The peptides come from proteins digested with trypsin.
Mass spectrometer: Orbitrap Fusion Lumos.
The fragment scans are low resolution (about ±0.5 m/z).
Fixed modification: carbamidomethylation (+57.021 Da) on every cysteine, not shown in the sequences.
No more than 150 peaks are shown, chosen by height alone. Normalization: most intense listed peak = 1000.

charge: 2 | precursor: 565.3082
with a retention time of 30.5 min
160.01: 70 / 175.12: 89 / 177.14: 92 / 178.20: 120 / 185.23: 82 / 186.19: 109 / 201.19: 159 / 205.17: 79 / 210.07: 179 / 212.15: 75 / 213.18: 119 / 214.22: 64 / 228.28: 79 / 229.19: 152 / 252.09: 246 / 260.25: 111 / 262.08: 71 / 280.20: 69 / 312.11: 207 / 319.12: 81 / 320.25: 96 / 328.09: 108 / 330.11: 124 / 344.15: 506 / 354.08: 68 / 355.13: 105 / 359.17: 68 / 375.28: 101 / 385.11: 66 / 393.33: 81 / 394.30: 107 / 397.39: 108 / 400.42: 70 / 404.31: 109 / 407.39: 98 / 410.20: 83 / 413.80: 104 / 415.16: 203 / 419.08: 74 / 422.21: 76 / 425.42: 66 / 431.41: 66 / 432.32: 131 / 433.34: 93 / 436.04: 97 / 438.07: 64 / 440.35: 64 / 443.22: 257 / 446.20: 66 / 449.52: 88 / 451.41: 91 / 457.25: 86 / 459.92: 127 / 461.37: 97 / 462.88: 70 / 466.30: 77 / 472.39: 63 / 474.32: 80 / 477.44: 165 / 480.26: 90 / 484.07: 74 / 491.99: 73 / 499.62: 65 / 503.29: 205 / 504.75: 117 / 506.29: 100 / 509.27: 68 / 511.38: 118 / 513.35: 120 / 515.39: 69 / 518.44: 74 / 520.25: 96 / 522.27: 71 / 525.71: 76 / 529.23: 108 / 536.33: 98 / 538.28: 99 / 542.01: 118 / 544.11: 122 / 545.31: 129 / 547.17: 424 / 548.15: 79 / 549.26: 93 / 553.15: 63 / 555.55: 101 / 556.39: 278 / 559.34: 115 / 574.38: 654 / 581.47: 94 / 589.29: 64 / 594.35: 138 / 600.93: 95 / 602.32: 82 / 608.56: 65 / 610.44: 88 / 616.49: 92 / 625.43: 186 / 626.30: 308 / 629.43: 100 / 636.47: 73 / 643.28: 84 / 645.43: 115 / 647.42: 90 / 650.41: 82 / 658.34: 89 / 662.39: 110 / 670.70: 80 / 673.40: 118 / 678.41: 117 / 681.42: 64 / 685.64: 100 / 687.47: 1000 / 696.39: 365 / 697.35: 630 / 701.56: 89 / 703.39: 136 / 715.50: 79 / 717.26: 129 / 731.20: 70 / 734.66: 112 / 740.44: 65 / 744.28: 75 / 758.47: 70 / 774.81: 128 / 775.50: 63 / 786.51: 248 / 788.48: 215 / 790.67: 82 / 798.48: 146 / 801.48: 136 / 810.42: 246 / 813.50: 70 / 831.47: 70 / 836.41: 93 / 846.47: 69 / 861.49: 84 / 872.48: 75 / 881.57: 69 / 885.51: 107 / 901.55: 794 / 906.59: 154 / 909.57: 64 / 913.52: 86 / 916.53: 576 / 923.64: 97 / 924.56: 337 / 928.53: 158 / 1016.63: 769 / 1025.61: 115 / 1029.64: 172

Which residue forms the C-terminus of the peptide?
K = lysine.

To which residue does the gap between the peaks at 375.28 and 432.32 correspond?
The gap equals 57.04 and corresponds to glycine (G), which has a residue mass of 57.02.

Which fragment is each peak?
201.19: a2 | 229.19: b2 | 260.25: y2 | 344.15: b3 | 375.28: y3 | 432.32: y4 | 443.22: b4 | 503.29: y5 | 574.38: y6 | 687.47: y7 | 786.51: y8 | 901.55: y9 | 1016.63: y10

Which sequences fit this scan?
#1 IDDVIAAGDLK | 0.99